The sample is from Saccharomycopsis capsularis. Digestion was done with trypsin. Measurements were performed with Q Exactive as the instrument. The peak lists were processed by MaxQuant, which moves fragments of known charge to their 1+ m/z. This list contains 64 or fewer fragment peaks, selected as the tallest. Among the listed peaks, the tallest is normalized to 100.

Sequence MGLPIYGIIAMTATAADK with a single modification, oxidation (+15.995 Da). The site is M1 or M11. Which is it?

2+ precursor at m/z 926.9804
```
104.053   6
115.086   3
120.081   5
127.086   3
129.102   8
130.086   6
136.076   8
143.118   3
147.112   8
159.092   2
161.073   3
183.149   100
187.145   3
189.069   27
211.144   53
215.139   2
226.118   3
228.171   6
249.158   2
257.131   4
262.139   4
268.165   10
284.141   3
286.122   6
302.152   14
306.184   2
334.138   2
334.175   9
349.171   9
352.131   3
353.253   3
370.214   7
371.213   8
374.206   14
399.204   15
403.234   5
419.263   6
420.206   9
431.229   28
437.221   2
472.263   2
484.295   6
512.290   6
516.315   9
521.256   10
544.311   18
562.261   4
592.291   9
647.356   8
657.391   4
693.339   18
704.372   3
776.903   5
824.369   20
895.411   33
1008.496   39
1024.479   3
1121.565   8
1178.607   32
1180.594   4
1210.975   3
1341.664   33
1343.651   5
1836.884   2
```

On the basis of y9 at 895.411, y10 at 1008.496 and y13 at 1341.664, the site that fits is M11, not M1. The site of modification is M11; the peptide is MGLPIYGIIAM(ox)TATAADK.

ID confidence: confident, 99%
Marked peaks: 1008.50 is y10, 1341.66 is y13, 895.41 is y9, 1178.61 is y12, 431.23 is PIYG internal, 189.07 is b2, 824.37 is y8, 544.31 is PIYGI internal, 399.20 is b4, 302.15 is b3, 374.21 is PIY internal, 268.17 is GLP internal, 334.18 is IYG internal, 147.11 is y1, 129.10 is y1-H2O, 371.21 is a4, 136.08 is imm(Y), 1121.57 is y11, 130.09 is y1-NH3, 512.29 is b5, 484.30 is a5, 104.05 is imm(M), 262.14 is y2, 657.39 is PIYGII internal, 284.14 is b3-H2O, 161.07 is a2